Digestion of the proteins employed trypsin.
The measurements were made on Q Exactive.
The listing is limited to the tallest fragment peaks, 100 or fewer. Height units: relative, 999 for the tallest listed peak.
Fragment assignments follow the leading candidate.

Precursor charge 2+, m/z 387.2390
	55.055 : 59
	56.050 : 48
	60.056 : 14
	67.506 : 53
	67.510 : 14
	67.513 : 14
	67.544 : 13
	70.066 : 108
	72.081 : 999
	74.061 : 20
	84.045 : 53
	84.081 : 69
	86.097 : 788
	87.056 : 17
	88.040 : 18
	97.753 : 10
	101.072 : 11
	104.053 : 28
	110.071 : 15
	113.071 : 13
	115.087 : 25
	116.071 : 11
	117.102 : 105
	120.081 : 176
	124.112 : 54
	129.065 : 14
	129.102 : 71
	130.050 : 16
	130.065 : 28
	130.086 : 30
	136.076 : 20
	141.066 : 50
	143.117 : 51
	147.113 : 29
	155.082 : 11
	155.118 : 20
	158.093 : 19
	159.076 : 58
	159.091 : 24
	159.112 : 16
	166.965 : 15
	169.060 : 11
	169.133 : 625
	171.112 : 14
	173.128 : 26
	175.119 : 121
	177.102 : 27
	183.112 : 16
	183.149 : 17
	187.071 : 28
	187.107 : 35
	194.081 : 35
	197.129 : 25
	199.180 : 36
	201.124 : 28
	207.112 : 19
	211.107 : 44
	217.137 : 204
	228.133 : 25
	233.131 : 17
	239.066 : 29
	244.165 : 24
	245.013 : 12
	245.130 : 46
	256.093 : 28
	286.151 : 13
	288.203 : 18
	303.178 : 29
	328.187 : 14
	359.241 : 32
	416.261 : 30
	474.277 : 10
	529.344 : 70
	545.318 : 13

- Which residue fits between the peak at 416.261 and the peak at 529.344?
  The step is 113.083; leucine or isoleucine (L/I) has residue mass 113.084 and matches it.

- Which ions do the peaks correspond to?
  86.097 immonium L/I; 217.137 a2; 175.119 y1; 529.344 y5; 245.130 b2; 359.241 y3; 416.261 y4; 104.053 immonium M; 158.093 y1-17; 288.203 y2

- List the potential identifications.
  1. LMIGAIR, near certain

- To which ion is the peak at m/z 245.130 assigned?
  mz=245.130; ion=b2; description=the first 2 residues (LM), charge 1+

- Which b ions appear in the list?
  b2.

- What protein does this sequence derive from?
  Uncharacterized protein (CIB87_17345, A0AA86IKC7), residues 147 to 153.